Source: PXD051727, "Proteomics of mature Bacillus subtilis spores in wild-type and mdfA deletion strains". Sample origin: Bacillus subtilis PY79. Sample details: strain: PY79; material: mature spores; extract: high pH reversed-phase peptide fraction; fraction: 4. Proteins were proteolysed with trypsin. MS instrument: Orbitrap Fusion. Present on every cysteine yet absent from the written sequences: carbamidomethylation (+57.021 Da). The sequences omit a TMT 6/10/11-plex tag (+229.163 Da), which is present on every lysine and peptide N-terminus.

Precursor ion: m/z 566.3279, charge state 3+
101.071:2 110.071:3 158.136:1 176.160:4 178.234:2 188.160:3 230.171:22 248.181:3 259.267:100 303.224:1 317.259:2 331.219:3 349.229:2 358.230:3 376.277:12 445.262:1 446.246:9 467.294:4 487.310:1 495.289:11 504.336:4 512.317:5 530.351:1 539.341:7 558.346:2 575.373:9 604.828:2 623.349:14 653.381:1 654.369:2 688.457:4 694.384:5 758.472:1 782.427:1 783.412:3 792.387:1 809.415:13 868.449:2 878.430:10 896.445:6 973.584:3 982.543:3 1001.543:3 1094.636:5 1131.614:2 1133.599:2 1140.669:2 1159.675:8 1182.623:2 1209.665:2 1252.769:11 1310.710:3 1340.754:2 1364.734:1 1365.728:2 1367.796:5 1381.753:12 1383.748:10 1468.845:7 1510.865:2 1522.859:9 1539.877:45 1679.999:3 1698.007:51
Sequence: GAHQADSLIAQK
Match confidence: 99%
Mods: only the fixed ones; Theoretical neutral mass: 1695.9674 Da; Precursor mass error: -3.2 ppm; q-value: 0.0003; Source protein: Uncharacterized aminotransferase YhxA (yhxA, P33189); Organism: Bacillus subtilis; Precursor neutral mass: 1695.962 Da
Fragment annotation:
101.071 2 immonium Q
110.071 3 immonium H
158.136 1 unassigned
176.160 4 unassigned
178.234 2 unassigned
188.160 3 unassigned
230.171 22 cleaved tag
248.181 3 unassigned
259.267 100 unassigned
303.224 1 unassigned
317.259 2 unassigned
331.219 3 unassigned
349.229 2 unassigned
358.230 3 b2+
376.277 12 y1+
445.262 1 unassigned
446.246 9 unassigned
467.294 4 a3+
487.310 1 y2-NH3+
495.289 11 b3+
504.336 4 y2+
512.317 5 unassigned
530.351 1 unassigned
539.341 7 unassigned
558.346 2 y3-NH3+
575.373 9 y3+
604.828 2 unassigned
623.349 14 b4+
653.381 1 unassigned
654.369 2 unassigned
688.457 4 y4+
694.384 5 b5+
758.472 1 unassigned
782.427 1 unassigned
783.412 3 unassigned
792.387 1 b6-NH3+
809.415 13 b6+
868.449 2 a7+
878.430 10 b7-H2O+
896.445 6 b7+
973.584 3 unassigned
982.543 3 unassigned
1001.543 3 unassigned
1094.636 5 unassigned
1131.614 2 unassigned
1133.599 2 unassigned
1140.669 2 unassigned
1159.675 8 unassigned
1182.623 2 unassigned
1209.665 2 unassigned
1252.769 11 unassigned
1310.710 3 unassigned
1340.754 2 unassigned
1364.734 1 unassigned
1365.728 2 unassigned
1367.796 5 unassigned
1381.753 12 unassigned
1383.748 10 unassigned
1468.845 7 unassigned
1510.865 2 unassigned
1522.859 9 unassigned
1539.877 45 unassigned
1679.999 3 unassigned
1698.007 51 unassigned